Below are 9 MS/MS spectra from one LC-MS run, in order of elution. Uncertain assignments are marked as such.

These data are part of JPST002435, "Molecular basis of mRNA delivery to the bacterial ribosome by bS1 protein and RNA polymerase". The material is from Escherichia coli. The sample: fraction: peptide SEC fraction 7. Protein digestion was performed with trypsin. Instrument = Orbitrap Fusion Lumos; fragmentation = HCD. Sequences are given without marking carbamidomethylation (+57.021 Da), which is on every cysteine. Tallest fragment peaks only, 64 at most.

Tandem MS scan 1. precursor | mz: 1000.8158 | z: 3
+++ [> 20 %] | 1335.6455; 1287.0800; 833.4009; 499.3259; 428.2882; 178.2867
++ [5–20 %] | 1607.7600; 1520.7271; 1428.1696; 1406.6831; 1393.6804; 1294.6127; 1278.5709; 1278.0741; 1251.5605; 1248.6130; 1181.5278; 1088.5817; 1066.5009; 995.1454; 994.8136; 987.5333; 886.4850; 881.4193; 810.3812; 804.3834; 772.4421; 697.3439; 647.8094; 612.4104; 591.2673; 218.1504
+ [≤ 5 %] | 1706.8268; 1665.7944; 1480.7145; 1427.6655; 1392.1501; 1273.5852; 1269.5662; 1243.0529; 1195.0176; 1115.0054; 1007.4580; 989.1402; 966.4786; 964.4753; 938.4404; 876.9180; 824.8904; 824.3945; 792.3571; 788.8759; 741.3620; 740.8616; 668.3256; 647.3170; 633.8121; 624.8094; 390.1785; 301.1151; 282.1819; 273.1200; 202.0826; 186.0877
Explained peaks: none
Likeliest peptide: no confident match

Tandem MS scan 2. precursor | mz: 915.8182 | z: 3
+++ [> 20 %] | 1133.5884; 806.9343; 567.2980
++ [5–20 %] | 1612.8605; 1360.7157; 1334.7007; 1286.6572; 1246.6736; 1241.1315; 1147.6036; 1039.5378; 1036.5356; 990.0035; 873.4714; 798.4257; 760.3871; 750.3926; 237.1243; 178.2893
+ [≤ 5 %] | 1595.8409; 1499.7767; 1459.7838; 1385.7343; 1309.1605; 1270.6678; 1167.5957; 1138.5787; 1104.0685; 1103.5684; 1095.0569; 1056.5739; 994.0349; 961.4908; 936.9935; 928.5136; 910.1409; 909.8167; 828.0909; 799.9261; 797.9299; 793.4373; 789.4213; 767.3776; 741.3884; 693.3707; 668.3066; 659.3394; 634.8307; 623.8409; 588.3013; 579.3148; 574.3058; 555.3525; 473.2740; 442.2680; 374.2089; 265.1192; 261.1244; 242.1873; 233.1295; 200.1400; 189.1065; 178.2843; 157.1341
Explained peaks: none
Likeliest peptide: no peptide assigned

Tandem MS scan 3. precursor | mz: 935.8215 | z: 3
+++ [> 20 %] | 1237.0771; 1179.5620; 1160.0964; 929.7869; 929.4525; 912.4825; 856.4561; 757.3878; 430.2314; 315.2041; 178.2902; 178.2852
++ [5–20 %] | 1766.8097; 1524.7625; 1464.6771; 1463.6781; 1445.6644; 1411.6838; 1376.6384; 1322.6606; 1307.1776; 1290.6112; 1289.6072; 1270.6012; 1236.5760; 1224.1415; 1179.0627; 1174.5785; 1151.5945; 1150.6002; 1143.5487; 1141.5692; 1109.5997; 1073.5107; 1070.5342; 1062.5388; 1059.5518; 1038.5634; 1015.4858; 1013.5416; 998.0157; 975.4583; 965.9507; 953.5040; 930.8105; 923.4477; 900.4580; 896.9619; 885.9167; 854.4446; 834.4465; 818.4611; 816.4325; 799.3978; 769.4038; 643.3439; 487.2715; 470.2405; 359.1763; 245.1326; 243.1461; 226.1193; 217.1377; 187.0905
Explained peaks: [(900.46, "y10"), (1013.54, "y11"), (1150.60, "y12"), (1411.68, "y14"), (1524.76, "y15"), (1160.10, "y22(2+)"), (1224.14, "y23(2+)"), (816.43, "y23(3+)"), (854.44, "y24(3+)"), (245.13, "b2"), (359.18, "b3"), (487.27, "b4"), (896.96, "b15(2+)"), (953.50, "b16(2+)"), (470.24, "b4-NH3"), (1307.18, "b25-H2O(2+)"), (217.14, "a2"), (1151.59, "y12 isotope")]
Likeliest peptide: MLNKPVEELNIITCHLGN[-17.0265]GGSVSAIR (prob. 35%)

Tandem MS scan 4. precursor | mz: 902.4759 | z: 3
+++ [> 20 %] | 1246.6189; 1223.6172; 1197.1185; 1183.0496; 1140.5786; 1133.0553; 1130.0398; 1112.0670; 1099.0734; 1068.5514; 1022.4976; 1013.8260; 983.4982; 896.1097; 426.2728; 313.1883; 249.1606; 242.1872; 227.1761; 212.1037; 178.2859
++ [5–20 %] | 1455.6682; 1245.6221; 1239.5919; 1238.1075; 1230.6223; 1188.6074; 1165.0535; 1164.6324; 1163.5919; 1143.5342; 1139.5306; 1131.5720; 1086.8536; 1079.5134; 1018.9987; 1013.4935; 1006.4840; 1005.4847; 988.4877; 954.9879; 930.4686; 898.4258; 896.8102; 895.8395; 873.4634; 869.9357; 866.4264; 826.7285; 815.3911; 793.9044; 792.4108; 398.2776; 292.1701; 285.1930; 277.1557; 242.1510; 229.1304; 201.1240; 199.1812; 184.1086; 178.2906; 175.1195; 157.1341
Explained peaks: [(175.12, "y1"), (1455.67, "y13"), (869.94, "y16(2+)"), (954.99, "y18(2+)"), (983.50, "y19(2+)"), (1068.55, "y21(2+)"), (1112.07, "y22(2+)"), (1140.58, "y23(2+)"), (1197.12, "y24(2+)"), (242.15, "b3"), (313.19, "b4"), (426.27, "b5"), (1131.57, "y23-H2O(2+)"), (1188.61, "y24-NH3(2+)"), (285.19, "a4"), (398.28, "a5"), (212.10, "internal GGP")]
Likeliest peptide: IGAAIGSGIGGLGLIE[+14.0157]ENHTSLMNGGPR (prob. 15%); alternatively IGAAIGSGIGGLGLIEE[+14.0157]NHTSLMNGGPR (prob. 15%)
Positional isomers that this scan does not fully resolve.

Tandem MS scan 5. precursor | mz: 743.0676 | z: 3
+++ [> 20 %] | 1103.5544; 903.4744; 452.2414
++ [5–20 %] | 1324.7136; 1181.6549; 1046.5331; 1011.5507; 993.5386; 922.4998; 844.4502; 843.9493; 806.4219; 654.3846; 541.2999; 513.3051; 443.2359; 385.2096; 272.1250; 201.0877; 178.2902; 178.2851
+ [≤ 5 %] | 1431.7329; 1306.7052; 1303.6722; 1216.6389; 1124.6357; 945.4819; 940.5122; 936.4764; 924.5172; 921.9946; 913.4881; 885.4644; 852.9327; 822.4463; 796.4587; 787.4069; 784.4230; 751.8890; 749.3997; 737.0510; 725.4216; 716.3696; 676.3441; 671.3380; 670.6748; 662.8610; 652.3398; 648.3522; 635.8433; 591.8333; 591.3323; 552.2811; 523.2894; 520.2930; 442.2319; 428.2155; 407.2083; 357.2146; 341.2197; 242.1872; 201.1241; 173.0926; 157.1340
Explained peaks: [(407.21, "y3"), (520.29, "y4"), (648.35, "y5"), (749.40, "y6"), (806.42, "y7"), (903.47, "y8"), (452.24, "y8(2+)"), (1046.53, "y9"), (1103.55, "y10"), (552.28, "y10(2+)"), (1216.64, "y11"), (1303.67, "y12"), (652.34, "y12(2+)"), (1431.73, "y13"), (716.37, "y13(2+)"), (751.89, "y14(2+)"), (787.41, "y15(2+)"), (843.95, "y16(2+)"), (921.99, "y18(2+)"), (201.09, "b2"), (272.13, "b3"), (385.21, "b4"), (442.23, "b5"), (541.30, "b6"), (654.38, "b7"), (725.42, "b8"), (796.46, "b9"), (924.52, "b10"), (1011.55, "b11"), (1124.64, "b12"), (1181.65, "b13"), (1324.71, "b14"), (885.46, "y8-H2O"), (443.24, "y8-H2O(2+)"), (913.49, "y18-NH3(2+)"), (523.29, "b6-H2O"), (993.54, "b11-H2O"), (1306.71, "b14-H2O"), (173.09, "a2"), (357.21, "a4"), (513.31, "a6"), (201.12, "internal SI"), (341.22, "internal AIGV"), (844.45, "y16(2+) isotope"), (922.50, "y18(2+) isotope")]
Likeliest peptide: GE[+14.0157]AIGVIAAQSIGE[+14.0157]PGTQLTMR (prob. 90%)

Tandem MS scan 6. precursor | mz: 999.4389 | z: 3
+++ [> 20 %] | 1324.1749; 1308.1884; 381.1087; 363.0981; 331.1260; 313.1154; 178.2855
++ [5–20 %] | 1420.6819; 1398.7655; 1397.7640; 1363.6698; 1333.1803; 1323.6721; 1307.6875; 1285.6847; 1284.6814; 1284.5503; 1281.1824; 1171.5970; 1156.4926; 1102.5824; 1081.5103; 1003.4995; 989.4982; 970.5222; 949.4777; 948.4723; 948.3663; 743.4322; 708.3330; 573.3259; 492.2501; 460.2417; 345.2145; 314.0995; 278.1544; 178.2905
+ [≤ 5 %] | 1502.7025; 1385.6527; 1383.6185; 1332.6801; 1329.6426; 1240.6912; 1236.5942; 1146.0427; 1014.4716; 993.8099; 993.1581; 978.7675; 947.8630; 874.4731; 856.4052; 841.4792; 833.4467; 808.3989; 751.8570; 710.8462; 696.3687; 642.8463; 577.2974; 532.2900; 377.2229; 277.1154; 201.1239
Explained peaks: [(345.21, "y3"), (460.24, "y4"), (573.33, "y5"), (743.43, "y7"), (874.47, "y8"), (989.50, "y9"), (1102.58, "y10"), (1363.67, "y12"), (1420.68, "y13"), (710.85, "y13(2+)"), (1014.47, "y18(2+)")]
Likeliest peptide: GGDGNYGYNAATEE[+14.0157]YGNM[+15.9949]IDMGILDPTK (prob. 15%); alternatively GGDGNYGYNAATE[+14.0157]EYGNM[+15.9949]IDMGILDPTK (prob. 15%)
Positional isomers that this scan does not fully resolve.

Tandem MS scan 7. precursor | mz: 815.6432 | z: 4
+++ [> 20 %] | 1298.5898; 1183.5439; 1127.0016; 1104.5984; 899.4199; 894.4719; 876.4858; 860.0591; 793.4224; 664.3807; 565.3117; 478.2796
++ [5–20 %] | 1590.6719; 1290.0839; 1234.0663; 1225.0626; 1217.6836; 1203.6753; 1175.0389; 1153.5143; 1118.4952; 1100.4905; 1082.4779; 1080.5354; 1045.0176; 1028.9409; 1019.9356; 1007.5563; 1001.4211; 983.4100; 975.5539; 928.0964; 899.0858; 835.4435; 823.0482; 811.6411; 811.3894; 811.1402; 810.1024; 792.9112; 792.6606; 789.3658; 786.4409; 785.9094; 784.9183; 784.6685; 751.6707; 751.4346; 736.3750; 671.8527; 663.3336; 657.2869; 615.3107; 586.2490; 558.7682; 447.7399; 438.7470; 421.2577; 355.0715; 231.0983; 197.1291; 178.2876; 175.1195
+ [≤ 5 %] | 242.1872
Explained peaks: [(175.12, "y1"), (421.26, "y3"), (478.28, "y4"), (565.31, "y5"), (664.38, "y6"), (793.42, "y7"), (894.47, "y8"), (447.74, "y8(2+)"), (1007.56, "y9"), (1203.68, "y11"), (835.44, "y15(2+)"), (1045.02, "y18(2+)"), (1080.54, "y19(2+)"), (586.25, "b6"), (657.29, "b7"), (1001.42, "b11"), (1100.49, "b12"), (1590.67, "b16"), (1028.94, "b20(2+)"), (1127.00, "b22(2+)"), (1183.54, "b23(2+)"), (1234.07, "b24(2+)"), (1298.59, "b25(2+)"), (983.41, "b11-H2O"), (1082.48, "b12-H2O"), (1153.51, "b13-H2O"), (1019.94, "b20-H2O(2+)"), (1118.50, "b22-NH3(2+)"), (1175.04, "b23-NH3(2+)"), (1225.06, "b24-H2O(2+)"), (1290.08, "b25-NH3(2+)"), (811.14, "prec-H2O(4+)"), (811.39, "prec-NH3(4+)"), (197.13, "internal PV"), (231.10, "internal ET"), (663.33, "internal PHTMPV"), (811.64, "prec-NH3(4+) isotope")]
Likeliest peptide: GDGEQVAGGETVANW[+3.9949]DPHTMPVITEVSGFVR (prob. 85%)

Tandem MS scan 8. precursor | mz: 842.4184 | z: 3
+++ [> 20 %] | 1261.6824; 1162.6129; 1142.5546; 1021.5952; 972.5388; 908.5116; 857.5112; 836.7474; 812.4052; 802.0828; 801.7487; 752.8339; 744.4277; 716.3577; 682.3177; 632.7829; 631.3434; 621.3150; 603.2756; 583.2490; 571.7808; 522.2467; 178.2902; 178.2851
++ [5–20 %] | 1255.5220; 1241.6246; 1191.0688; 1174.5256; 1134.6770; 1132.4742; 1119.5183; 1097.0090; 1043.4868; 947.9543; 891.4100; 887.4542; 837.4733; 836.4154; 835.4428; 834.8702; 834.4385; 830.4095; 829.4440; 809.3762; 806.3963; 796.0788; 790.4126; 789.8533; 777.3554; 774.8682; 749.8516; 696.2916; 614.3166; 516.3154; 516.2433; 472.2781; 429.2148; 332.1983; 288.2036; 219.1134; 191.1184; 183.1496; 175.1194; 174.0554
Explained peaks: [(837.47, "y7"), (908.51, "y8"), (1021.60, "y9"), (1134.68, "y10"), (1132.47, "b10"), (696.29, "b12(2+)"), (752.83, "b13(2+)"), (809.38, "b14(2+)"), (836.42, "prec-H2O(3+)"), (836.75, "prec-NH3(3+)")]
Likeliest peptide: M[+15.9949]VHNGIEYGDMQLIAE[+14.0157]AYSLLK (prob. 25%); alternatively MVHNGIEYGDM[+15.9949]QLIAE[+14.0157]AYSLLK (prob. 10%)
Positional isomers that this scan does not fully resolve.

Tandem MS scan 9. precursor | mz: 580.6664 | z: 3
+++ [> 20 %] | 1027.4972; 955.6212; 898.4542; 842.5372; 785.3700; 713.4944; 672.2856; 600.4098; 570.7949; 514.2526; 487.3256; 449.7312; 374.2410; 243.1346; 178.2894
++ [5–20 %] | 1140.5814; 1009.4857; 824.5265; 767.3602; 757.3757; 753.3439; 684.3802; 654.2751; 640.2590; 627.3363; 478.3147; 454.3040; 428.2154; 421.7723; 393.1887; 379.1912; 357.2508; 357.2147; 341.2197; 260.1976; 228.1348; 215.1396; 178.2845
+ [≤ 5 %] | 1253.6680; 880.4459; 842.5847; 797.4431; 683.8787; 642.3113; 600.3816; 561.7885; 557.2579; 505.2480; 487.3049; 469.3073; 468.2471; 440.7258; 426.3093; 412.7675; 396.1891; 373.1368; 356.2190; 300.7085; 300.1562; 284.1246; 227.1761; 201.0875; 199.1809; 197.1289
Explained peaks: [(260.20, "y2"), (374.24, "y3"), (487.33, "y4"), (600.41, "y5"), (300.71, "y5(2+)"), (713.49, "y6"), (357.25, "y6(2+)"), (842.54, "y7"), (421.77, "y7(2+)"), (955.62, "y8"), (478.31, "y8(2+)"), (201.09, "b2"), (300.16, "b3"), (428.22, "b4"), (557.26, "b5"), (672.29, "b6"), (785.37, "b7"), (898.45, "b8"), (1027.50, "b9"), (1140.58, "b10"), (1253.67, "b11"), (357.21, "y3-NH3"), (824.53, "y7-H2O"), (412.77, "y7-H2O(2+)"), (469.31, "y8-H2O(2+)"), (654.28, "b6-H2O"), (767.36, "b7-H2O"), (880.45, "b8-H2O"), (1009.49, "b9-H2O"), (757.38, "a7"), (199.18, "internal IL-CO"), (215.14, "internal LE-CO"), (227.18, "internal IL"), (228.13, "internal VQ"), (243.13, "internal LE"), (341.22, "internal LLN"), (356.22, "internal ILE"), (373.14, "internal QED"), (454.30, "internal ILLN")]
Likeliest peptide: E[+14.0157]GVQEDILEILLNLK (prob. 85%)